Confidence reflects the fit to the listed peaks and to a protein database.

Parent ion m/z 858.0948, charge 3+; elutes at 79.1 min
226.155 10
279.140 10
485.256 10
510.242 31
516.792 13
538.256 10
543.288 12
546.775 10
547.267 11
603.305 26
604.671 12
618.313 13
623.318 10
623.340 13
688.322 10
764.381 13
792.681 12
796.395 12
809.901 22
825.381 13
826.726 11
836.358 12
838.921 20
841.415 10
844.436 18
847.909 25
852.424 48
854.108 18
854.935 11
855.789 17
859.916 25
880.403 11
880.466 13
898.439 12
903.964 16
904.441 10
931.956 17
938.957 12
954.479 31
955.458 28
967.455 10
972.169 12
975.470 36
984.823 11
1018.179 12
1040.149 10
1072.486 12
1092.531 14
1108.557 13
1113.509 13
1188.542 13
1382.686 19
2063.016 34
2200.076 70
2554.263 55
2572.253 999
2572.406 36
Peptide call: VSWHLSGLGSEVDIHGLYFEGNR, fairly high
PTMs: none; Molecular formula: C116H170N32O35; Matched intensity: 67%; Bond coverage: 9 of 22; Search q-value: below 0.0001; Order not fixed by the main ion series: V1-W3, G7-L8, G9-D13, L17-R23
Fragment annotation: 510.242 = b4 | 538.256 = y9-NH3++ | 603.305 = y10++ | 852.424 = p-NH3+++ | 880.466 = b8 | 898.439 = y7 | 931.956 = y17++ | 955.458 = y8 | 975.470 = y18++ | 1092.531 = y9 | 2063.016 = y19 | 2200.076 = y20 | 2572.253 = p

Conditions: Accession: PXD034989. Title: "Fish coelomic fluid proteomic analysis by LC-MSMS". Proteolysis was carried out with trypsin. Acquired on timsTOF Pro.